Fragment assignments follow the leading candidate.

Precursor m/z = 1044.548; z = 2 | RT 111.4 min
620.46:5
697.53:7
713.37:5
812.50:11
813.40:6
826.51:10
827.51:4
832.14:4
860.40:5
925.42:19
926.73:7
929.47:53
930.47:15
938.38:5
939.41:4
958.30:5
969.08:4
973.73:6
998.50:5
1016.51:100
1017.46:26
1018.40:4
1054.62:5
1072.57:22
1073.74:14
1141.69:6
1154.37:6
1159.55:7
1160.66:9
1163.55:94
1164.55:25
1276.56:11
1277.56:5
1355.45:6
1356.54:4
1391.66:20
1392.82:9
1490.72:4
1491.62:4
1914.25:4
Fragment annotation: {"y8": 929.47, "y9 +S": 1016.51, "y10 +F": 1163.55, "y11 +I": 1276.56, "y12 +D": 1391.66, "y13 +V": 1490.72, "b6": 697.53, "b7 +D": 812.50, "b8 +I": 925.42, "b9 +F": 1072.57, "b10 +S": 1159.55, "y9-18": 998.50, "b9-18": 1054.62, "b10-18": 1141.69, "b7 isotope": 813.40, "y8 isotope": 930.47, "y9 isotope": 1017.46, "b9 isotope": 1073.74, "y10 isotope": 1164.55, "y11 isotope": 1277.56, "y12 isotope": 1392.82, "y13 isotope": 1491.62}
Interpretation: ELLELVDIFSPNETELAR, 90%
Elemental formula: C93H150N22O32
Theoretical neutral mass: 2087.0787 Da
Intensity explained: 83%
Bonds covered: 6 of 17
Measured neutral mass: 2087.081 Da
Residues the ladder does not order: E1-L5, P11-R18

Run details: Species in the dataset: Triticum aestivum and [Pennisetum] glaucum subsp. monodii. The sample: extract: total protein, SDS-PAGE pre-fractionated, in-gel tryptic digest. The peptides come from proteins digested with trypsin. The fragmentation method was CID, and the measurements were made on LTQ Orbitrap Elite. MS2 resolution: low (0.5 m/z tolerance).